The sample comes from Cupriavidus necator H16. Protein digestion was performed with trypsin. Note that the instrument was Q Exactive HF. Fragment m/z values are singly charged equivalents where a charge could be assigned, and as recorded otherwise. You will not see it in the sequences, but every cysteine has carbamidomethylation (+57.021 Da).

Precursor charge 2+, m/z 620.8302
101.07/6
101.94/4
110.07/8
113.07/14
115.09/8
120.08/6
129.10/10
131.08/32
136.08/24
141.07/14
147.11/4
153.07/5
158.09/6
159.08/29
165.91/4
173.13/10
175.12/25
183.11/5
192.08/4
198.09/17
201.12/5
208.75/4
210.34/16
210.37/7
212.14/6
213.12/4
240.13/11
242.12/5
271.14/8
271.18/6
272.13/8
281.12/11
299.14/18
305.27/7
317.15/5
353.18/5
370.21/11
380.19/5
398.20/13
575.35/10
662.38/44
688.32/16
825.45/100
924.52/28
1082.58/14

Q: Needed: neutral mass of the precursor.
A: 1239.646 Da, from (m/z − 1.00728) × 2.

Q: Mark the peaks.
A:
- y1, 175.12
- y5, 575.35
- y6, 662.38
- y7, 825.45
- y8, 924.52
- y10, 1082.58
- b2, 159.08
- b4, 317.15
- y1-NH3, 158.09
- y2-NH3, 271.18
- b2-H2O, 141.07
- b3-H2O, 198.09
- b4-H2O, 299.14
- b5-H2O, 398.20
- a2, 131.08
- int TV-CO, 173.13
- int TV-H2O, 183.11
- int TV, 201.12
- Y immonium, 136.08

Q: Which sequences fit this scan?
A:
* GTGTVYSTSVIR 0.99

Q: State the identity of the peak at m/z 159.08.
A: The signal at m/z 159.08 corresponds to b2, namely the first 2 residues (GT), charge 1+.

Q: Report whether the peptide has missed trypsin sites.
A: There are none.